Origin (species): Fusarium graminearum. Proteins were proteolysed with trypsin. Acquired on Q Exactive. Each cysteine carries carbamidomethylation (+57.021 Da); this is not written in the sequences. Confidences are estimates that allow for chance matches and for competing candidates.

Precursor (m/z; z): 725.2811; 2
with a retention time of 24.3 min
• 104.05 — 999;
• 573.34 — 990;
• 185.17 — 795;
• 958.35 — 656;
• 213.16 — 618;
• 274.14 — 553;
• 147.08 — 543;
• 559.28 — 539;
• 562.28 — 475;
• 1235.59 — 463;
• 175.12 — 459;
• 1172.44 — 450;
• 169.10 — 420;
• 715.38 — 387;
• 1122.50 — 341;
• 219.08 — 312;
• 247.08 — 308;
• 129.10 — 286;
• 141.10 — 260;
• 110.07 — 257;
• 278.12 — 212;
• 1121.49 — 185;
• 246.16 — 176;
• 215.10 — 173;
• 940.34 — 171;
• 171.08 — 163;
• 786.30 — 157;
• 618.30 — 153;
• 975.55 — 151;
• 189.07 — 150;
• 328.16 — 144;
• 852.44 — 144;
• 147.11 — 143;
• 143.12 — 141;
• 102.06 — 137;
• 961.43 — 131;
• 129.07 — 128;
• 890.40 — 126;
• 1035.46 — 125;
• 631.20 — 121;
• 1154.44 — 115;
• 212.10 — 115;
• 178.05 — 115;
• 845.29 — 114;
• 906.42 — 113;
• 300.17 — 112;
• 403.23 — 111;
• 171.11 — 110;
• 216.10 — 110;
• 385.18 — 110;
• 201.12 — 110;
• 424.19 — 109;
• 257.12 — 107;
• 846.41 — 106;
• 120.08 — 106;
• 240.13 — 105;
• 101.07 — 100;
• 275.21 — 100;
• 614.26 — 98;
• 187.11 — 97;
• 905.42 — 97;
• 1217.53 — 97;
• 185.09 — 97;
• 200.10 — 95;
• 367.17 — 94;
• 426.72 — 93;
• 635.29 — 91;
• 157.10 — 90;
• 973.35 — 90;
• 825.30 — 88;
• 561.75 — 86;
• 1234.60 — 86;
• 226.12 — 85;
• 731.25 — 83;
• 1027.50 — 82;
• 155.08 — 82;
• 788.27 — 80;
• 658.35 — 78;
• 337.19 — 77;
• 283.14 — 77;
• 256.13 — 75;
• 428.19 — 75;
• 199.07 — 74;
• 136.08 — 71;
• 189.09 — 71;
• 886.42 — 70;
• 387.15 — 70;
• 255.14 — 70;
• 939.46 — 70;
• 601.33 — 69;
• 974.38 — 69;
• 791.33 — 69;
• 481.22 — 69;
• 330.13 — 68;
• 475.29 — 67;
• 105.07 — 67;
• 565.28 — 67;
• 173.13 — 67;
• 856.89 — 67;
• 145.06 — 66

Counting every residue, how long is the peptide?
18 residues long.

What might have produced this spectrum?
AGAGAGGGDGDGDVDMGA
Assignment confidence: 0.99

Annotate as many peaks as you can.
y2 at 147.08; y3 at 278.12; b2 at 129.07; b3 at 200.10; b4 at 257.12; b5 at 328.16; b6 at 385.18; b9 at 614.26; b11 at 786.30; b13 at 958.35; b15 at 1172.44; b6-H2O at 367.17; b7-H2O at 424.19; b8-H2O at 481.22; b12-H2O at 825.30; b13-H2O at 940.34; b15-H2O at 1154.44; a2 at 101.07; a5 at 300.17; int. DVD at 330.13; int. DGDV at 387.15; Imm-M at 104.05

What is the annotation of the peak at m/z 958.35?
For m/z 958.35, the assignment is b13: the first 13 residues (AGAGAGGGDGDGD), charge 1+.

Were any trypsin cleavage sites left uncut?
It has none.